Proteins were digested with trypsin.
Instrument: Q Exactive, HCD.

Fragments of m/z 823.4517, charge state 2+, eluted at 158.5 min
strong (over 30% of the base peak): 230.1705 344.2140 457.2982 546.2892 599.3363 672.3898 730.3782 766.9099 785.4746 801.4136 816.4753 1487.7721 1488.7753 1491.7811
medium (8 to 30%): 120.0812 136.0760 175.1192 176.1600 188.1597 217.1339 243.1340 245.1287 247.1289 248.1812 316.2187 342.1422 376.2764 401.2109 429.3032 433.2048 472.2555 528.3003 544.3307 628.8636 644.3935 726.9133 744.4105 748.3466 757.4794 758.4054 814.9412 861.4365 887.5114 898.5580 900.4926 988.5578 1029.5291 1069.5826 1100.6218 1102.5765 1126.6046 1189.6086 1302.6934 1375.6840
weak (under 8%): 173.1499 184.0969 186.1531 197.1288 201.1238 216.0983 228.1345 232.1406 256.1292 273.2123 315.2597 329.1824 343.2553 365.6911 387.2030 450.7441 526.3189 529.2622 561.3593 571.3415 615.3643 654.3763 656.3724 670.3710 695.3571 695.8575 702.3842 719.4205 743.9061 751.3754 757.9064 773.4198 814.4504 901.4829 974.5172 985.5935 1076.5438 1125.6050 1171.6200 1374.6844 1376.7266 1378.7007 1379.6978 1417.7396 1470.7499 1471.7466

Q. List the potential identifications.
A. [TMT6plex]-NLSQILSDREEI, 99%

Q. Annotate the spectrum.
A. 230.1705 -> whole tag; 344.2140 -> b1; 672.3898 -> b4; 546.2892 -> y4; 785.4746 -> b5; 457.2982 -> b2; 316.2187 -> a1; 1189.6086 -> y10; 429.3032 -> a2; 898.5580 -> b6; 544.3307 -> b3; 861.4365 -> y7; 628.8636 -> b9 2+; 1302.6934 -> y11; 748.3466 -> y6; 1100.6218 -> b8; 644.3935 -> a4; 472.2555 -> int(LSDR); 814.9412 -> prec-NH3 2+; 1102.5765 -> y9; 757.4794 -> a5; 243.1340 -> y2-H2O; 529.2622 -> y4-NH3; 654.3763 -> b4-H2O; 985.5935 -> b7; 757.9064 -> b11 2+; 974.5172 -> y8; 329.1824 -> int(LSQ); 814.4504 -> prec-H2O 2+; 526.3189 -> b3-H2O

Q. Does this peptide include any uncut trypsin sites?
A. Cleavage did not occur after R9; the total is 1.

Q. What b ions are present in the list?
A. b1, b2, b3, b4, b5, b6, b7, b8, b9 and b11.